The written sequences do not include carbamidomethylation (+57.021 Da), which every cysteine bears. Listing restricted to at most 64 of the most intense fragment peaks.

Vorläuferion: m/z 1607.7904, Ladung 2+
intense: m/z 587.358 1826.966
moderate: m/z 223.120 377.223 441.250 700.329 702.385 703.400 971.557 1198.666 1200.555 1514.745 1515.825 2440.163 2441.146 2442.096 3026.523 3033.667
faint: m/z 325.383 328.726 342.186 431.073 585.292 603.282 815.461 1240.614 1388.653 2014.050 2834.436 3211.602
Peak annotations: 377.223 y3, 587.358 y5, 702.385 y6, 815.461 y7, 971.557 y9, 1198.666 y11, 1515.825 y13, 1826.966 y16, 3026.523 y28, 603.282 b6, 1388.653 b14, 342.186 int. PLM
Top hit: TSPPGYGIDINSGEPVDMWNIGVIDPLMVK
Confidence: 0.90
Mods: none
Chemical formula: C144H224N34O45S2
Calculated monoisotopic mass: 3213.5726 Da
Share of listed intensity explained: 63%
Backbone bonds with an ion: 10 of 29
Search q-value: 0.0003
Protein match: Putative chaperonin Hsp60/Cpn60/TCP-1 (NVIE_014730, A0A060HGG3)
Neutral mass: 3213.566 Da
Order taken from the database: T1-S2, P3-Y6, G7-E14, P15-D17, M18-W19, N20-I21, G22-V23, P26-L27, M28-K30

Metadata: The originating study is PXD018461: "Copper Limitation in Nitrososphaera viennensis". Organism(s): Nitrososphaera viennensis EN76. Sample details: strain: EN76; material: cells; treatment: copper limitation (TETA chelator); time: 13 days; extract: TRIzol protein extract. For digestion, trypsin was used. MS/MS acquired on Q Exactive Plus. Note that fragments of known charge are reported as if singly charged.